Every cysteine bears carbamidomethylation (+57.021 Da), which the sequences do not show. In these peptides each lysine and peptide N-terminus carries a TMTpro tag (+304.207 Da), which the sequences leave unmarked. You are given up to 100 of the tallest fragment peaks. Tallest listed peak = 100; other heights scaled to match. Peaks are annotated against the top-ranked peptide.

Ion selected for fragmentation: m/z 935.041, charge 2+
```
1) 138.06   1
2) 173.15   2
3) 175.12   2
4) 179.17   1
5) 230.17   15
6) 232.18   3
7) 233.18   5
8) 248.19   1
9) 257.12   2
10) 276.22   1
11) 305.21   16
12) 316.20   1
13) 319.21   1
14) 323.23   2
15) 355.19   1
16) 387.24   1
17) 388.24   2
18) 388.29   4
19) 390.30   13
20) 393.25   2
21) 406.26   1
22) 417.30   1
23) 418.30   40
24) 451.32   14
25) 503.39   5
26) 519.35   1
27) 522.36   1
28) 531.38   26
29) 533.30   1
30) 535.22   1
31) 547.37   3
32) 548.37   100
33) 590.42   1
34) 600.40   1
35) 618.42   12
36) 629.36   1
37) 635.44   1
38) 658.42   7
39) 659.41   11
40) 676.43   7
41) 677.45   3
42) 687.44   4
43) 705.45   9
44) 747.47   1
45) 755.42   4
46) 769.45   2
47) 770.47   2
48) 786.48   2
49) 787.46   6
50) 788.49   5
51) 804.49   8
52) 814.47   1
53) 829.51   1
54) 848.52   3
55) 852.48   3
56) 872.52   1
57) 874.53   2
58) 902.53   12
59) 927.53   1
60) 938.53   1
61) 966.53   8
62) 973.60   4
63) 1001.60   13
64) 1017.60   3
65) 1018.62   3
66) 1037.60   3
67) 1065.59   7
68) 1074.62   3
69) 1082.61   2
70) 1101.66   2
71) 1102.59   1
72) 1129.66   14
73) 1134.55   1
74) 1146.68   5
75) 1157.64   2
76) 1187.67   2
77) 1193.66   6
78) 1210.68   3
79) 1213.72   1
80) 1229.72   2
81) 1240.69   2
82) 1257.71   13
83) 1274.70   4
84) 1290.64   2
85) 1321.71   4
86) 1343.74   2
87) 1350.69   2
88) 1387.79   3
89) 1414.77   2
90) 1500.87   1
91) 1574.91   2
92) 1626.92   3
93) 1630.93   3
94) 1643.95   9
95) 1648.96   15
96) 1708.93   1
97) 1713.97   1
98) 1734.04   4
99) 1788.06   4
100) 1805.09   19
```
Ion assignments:
int(QQ) 257.12
cleaved tag 305.21
a1 390.30
b1 418.30
y1 451.32
a2 503.39
b2 531.38
y2 548.37
a3 590.42
b3-H2O 600.40
b3 618.42
y3-H2O 658.42
y3-NH3 659.41
y3 676.43
a4 677.45
b4-H2O 687.44
b4 705.45
y4-H2O 786.48
y4-NH3 787.46
b5-CH4SO 788.49
y4 804.49
b5 852.48
b6-CH4SO 902.53
a6 938.53
b6 966.53
b7-CH4SO 1001.60
y6 1017.60
a7 1037.60
b7 1065.59
b8-CH4SO 1129.66
y8-CH4SO 1187.67
b8 1193.66
b9-CH4SO 1257.71
y9-CH4SO 1274.70
b9 1321.71
y10-CH4SO 1387.79
ID: LISSM(ox)NVQQPK
Chance of being right: 0.99
Modified residues: oxidation on M5
Elemental formula: C69[13C]14H143N17[15N]4O24S
Theoretical neutral mass: 1868.0687 Da
Share of listed intensity explained: 69%
Backbone bonds with an ion: 10 of 10
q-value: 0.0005
Protein match: A-kinase anchor protein SPHKAP (SPHKAP, Q2M3C7)
Organism: Homo sapiens
Residues whose order the peaks leave open: none

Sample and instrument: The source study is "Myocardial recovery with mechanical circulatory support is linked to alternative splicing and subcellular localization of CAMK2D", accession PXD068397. This one is from Homo sapiens. Proteins were subjected to digestion with trypsin. The mass spectrometer was Q Exactive HF-X. Multiply charged fragments may be listed at their singly charged m/z, since the data were charge-deconvoluted.